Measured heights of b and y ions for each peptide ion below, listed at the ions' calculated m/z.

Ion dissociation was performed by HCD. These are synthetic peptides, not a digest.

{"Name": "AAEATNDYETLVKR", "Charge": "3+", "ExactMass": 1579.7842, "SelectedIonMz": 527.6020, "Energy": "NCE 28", "masses": [143.08, 175.12, 272.12, 303.21, 343.16, 402.28, 454.76, 512.28, 515.37, 569.30, 616.41, 619.82, 655.34, 719.86, 745.46, 755.38, 908.52, 1023.55, 1137.59], "heights": [549, 120, 190, 80, 40, 80, 120, 160, 70, 380, 160, 649, 999, 899, 230, 210, 180, 140, 100], "ann": ["b2", "y1", "b3", "y2", "b4", "y3", "y7++", "y8++", "y4", "y9++", "y5", "y10++", "y11++", "y12++", "y6", "y13++", "y7", "y8", "y9"]}

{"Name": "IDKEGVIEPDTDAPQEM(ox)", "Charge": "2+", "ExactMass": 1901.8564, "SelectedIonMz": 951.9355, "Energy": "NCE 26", "masses": [166.05, 295.10, 357.21, 486.26, 520.21, 543.28, 591.24, 642.35, 755.43, 807.32, 869.41, 884.47, 1019.40, 1096.55, 1148.44, 1261.53, 1312.63, 1383.66, 1608.78], "heights": [80, 130, 20, 40, 999, 30, 130, 180, 240, 20, 50, 420, 430, 30, 120, 20, 80, 270, 40], "ann": ["y1", "y2", "b3", "b4", "y4", "b5", "y5", "b6", "b7", "y7", "b16++", "b8", "y9", "b10", "y10", "y11", "b12", "b13", "b15"]}

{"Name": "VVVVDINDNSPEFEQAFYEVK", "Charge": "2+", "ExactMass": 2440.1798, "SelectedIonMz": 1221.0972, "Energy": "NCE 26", "masses": [147.11, 199.14, 246.18, 298.21, 375.22, 397.28, 512.31, 538.29, 625.39, 685.36, 739.43, 756.39, 854.46, 884.45, 908.90, 1013.49, 1055.54, 1072.49, 1160.56, 1386.66, 1473.69, 1587.73, 1702.76, 1816.80, 1929.89], "heights": [62, 479, 229, 895, 270, 187, 458, 458, 270, 312, 125, 291, 125, 270, 42, 270, 375, 83, 146, 999, 312, 208, 250, 416, 104], "ann": ["y1", "b2", "y2", "b3", "y3", "b4", "b5", "y4", "b6", "y5", "b7", "y6", "b8", "y7", "y15++", "y8", "b10", "y18++", "y9", "y11", "y12", "y13", "y14", "y15", "y16"]}

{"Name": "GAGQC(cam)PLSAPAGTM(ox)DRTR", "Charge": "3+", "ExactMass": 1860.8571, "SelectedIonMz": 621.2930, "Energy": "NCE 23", "masses": [129.07, 186.09, 314.15, 474.18, 510.75, 546.27, 589.78, 646.32, 694.85, 774.87, 838.90, 867.41], "heights": [20, 60, 70, 120, 30, 40, 60, 30, 999, 470, 10, 50], "ann": ["b2", "b3", "b4", "b5", "y9++", "y10++", "y11++", "y12++", "y13++", "y14++", "y15++", "y16++"]}

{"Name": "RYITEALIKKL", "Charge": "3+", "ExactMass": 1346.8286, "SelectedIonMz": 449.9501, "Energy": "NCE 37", "masses": [132.10, 251.19, 260.20, 307.73, 320.17, 343.25, 388.29, 433.26, 501.38, 534.30, 614.46, 663.35, 685.50, 734.38, 847.47, 960.55], "heights": [370, 50, 689, 80, 400, 50, 470, 549, 270, 470, 100, 999, 80, 569, 200, 90], "ann": ["y1", "y4++", "y2", "y5++", "b2", "y6++", "y3", "b3", "y4", "b4", "y5", "b5", "y6", "b6", "b7", "b8"]}

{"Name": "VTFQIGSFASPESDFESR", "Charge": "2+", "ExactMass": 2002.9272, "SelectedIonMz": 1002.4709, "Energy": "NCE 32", "masses": [175.12, 201.12, 262.15, 348.19, 391.19, 476.25, 538.26, 589.33, 646.36, 653.29, 733.39, 740.32, 869.36, 880.46, 966.42, 1053.45, 1124.49, 1271.55, 1358.59, 1415.61, 1528.69, 1656.75, 1803.82], "heights": [90, 220, 280, 50, 70, 360, 410, 100, 20, 60, 20, 170, 30, 10, 759, 559, 539, 270, 240, 999, 280, 30, 10], "ann": ["y1", "b2", "y2", "b3", "y3", "b4", "y4", "b5", "b6", "y5", "b7", "y6", "y7", "b8", "y8", "y9", "y10", "y11", "y12", "y13", "y14", "y15", "y16"]}

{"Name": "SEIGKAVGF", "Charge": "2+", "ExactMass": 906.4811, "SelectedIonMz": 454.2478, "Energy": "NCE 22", "masses": [166.09, 217.08, 223.11, 322.18, 330.17, 346.21, 393.21, 410.73, 521.31, 578.33, 586.32, 685.39, 691.41, 742.41], "heights": [90, 789, 160, 10, 90, 140, 10, 10, 30, 569, 30, 150, 999, 70], "ann": ["y1", "b2", "y2", "y3", "b3", "y7++", "y4", "y8++", "y5", "y6", "b6", "b7", "y7", "b8"]}

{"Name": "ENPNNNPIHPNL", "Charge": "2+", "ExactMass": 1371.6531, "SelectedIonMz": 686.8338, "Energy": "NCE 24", "masses": [244.09, 343.20, 480.26, 565.29, 622.31, 683.27, 690.39, 804.44, 918.48, 1030.47, 1032.52, 1129.57], "heights": [80, 170, 70, 999, 30, 30, 270, 80, 50, 30, 30, 130], "ann": ["b2", "y3", "y4", "y10++", "y11++", "b6", "y6", "y7", "y8", "b9", "y9", "y10"]}

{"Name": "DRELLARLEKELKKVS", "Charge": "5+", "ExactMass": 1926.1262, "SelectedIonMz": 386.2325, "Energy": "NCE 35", "masses": [106.05, 201.09, 205.12, 272.14, 287.70, 333.21, 352.22, 401.18, 410.59, 416.27, 434.27, 461.31, 471.96, 509.66, 514.26, 537.33, 574.39, 650.90, 703.43], "heights": [200, 40, 80, 390, 150, 160, 30, 999, 20, 80, 829, 150, 609, 20, 390, 20, 90, 50, 40], "ann": ["y1", "b3++", "y2", "b2", "y5++", "y3", "y6++", "b3", "y10+++", "y7++", "y11+++", "y4", "y12+++", "y13+++", "b4", "y9++", "y5", "y11++", "y6"]}

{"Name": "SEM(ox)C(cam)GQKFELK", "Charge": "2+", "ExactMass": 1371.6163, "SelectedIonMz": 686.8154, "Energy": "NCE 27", "masses": [147.11, 217.08, 260.20, 364.12, 389.24, 505.26, 524.15, 536.31, 557.22, 578.78, 613.76, 643.30, 664.40, 709.23, 837.32, 849.48, 984.39, 1009.51, 1113.43, 1156.55, 1226.52], "heights": [669, 247, 762, 113, 124, 82, 41, 258, 82, 999, 51, 566, 144, 124, 62, 319, 93, 350, 505, 144, 412], "ann": ["y1", "b2", "y2", "b3", "y3", "y8++", "b4", "y4", "b9++", "y9++", "b10++", "y10++", "y5", "b6", "b7", "y7", "b8", "y8", "b9", "y9", "b10"]}

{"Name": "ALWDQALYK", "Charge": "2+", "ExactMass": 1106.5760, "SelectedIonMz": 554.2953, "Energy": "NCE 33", "masses": [147.11, 185.13, 310.18, 371.21, 423.26, 462.23, 486.23, 494.30, 518.78, 614.29, 622.36, 685.33, 737.38, 923.46, 1036.55], "heights": [230, 280, 490, 40, 220, 50, 50, 190, 20, 160, 260, 40, 729, 999, 20], "ann": ["y1", "b2", "y2", "b3", "y3", "y7++", "b4", "y4", "y8++", "b5", "y5", "b6", "y6", "y7", "y8"]}

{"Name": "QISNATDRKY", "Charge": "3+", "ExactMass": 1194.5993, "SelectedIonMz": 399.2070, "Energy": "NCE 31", "masses": [182.08, 233.64, 242.15, 291.16, 310.18, 341.68, 377.20, 434.22, 443.22, 443.72, 466.28, 477.74, 507.77, 534.28, 581.30, 682.35, 753.39, 867.43, 954.46], "heights": [358, 264, 38, 57, 75, 264, 471, 302, 75, 94, 377, 999, 226, 38, 698, 886, 565, 57, 57], "ann": ["y1", "y3++", "b2", "y4++", "y2", "y5++", "y6++", "y7++", "b4", "b8++", "y3", "y8++", "b9++", "y9++", "y4", "y5", "y6", "y7", "y8"]}